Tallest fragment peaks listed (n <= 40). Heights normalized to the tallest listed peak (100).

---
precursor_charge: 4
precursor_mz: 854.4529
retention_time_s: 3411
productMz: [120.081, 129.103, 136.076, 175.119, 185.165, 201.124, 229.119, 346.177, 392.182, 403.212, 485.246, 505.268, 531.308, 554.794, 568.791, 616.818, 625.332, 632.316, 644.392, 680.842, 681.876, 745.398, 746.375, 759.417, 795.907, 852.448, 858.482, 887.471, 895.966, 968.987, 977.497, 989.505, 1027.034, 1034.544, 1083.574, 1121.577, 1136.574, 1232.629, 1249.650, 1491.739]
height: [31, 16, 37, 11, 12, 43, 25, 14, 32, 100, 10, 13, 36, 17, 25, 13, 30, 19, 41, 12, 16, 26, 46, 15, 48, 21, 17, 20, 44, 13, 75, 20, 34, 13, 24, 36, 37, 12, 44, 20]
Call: DLYIKNGQGFILVYSLVNQQSFQDIKPMR - confident
Mods: none | Error: +0.6 ppm | Share of listed intensity explained: 88% | Bond coverage: 21 of 28 | Measured neutral mass: 3413.782 Da
Fragment annotation: 120.081 [immonium F], 136.076 [immonium Y], 175.119 [y1], 201.124 [a2], 229.119 [b2], 392.182 [b3], 403.212 [y3], 505.268 [b4], 531.308 [y4], 568.791 [b10^2], 616.818 [b11-NH3^2], 625.332 [b11^2], 644.392 [y5], 680.842 [y11-NH3^2], 681.876 [b12^2], 746.375 [y12^2], 759.417 [y6], 795.907 [y13^2], 852.448 [y14^2], 887.471 [y7], 895.966 [y15^2], 968.987 [y16-NH3^2], 977.497 [y16^2], 989.505 [b9], 1027.034 [y17^2], 1034.544 [y8], 1083.574 [b19^2], 1121.577 [y9], 1136.574 [b10], 1232.629 [b11-NH3], 1249.650 [b11], 1491.739 [y12]

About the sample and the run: This sample is of Homo sapiens origin. The peptides come from proteins digested with trypsin. Frag. method: HCD.